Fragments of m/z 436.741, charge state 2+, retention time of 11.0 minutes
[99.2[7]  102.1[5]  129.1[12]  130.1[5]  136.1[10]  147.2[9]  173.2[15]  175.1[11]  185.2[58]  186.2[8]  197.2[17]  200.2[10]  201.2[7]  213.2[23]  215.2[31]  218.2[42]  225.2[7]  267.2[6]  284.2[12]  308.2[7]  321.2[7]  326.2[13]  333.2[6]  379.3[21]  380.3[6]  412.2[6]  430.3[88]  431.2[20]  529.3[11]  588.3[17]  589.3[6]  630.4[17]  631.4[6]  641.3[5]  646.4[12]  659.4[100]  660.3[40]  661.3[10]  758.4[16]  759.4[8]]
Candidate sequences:
- ELTVPDAK	99%
PTMs: none; Formula: C38H65N9O14; Calculated mass: 871.4651 Da; Matched intensity: 40%; Bonds covered: 6 of 7; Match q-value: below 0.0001; Protein match: Type 2 DNA topoisomerase 6 subunit A (top6A, A9A3P1); Taxon: Nitrosopumilus maritimus; Stretches of unproven order: E1-L2
Fragment ions:
430.3	y4
218.2	y2
215.2	a2
431.2	y4 iso1
630.4	y6
326.2	b3-H2O
129.1	y1-H2O
529.3	y5
200.2	y2-H2O
147.2	y1
225.2	b2-H2O
631.4	y6 iso1
333.2	y3
412.2	y4-H2O
102.1	a1

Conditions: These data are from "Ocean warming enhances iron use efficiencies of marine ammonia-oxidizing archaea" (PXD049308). Origin (species): Nitrosopumilus maritimus SCM1. The proteins were cleaved with trypsin. Note that the instrument was Orbitrap Fusion. The fragment scans are low resolution (about ±0.5 m/z).